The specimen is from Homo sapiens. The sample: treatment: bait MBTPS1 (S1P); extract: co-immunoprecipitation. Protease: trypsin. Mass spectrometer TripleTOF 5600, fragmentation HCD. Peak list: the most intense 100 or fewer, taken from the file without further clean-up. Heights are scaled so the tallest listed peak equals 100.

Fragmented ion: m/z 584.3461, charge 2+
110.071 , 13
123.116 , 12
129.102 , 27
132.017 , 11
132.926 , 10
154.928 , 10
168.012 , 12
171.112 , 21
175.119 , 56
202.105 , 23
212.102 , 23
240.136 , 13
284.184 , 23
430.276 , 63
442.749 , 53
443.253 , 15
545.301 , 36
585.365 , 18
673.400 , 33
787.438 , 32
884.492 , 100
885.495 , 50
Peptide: LGLPNKDGVVR - 0.99
Modified residues: none; Formula: C51H90N16O15; Theoretical neutral mass: 1166.6772 Da; Cleavages seen: 7 of 10; Protein match: Tuberin (TSC2, P49815); Species: Homo sapiens; Measured neutral mass: 1166.678 Da
Ion assignments: 175.119 y1+; 430.276 y4+; 545.301 y5+; 673.400 y6+; 787.438 y7+; 884.492 y8+; 442.749 y8++; 171.112 b2+; 212.102 PN internal; 443.253 y8++ isotope; 885.495 y8+ isotope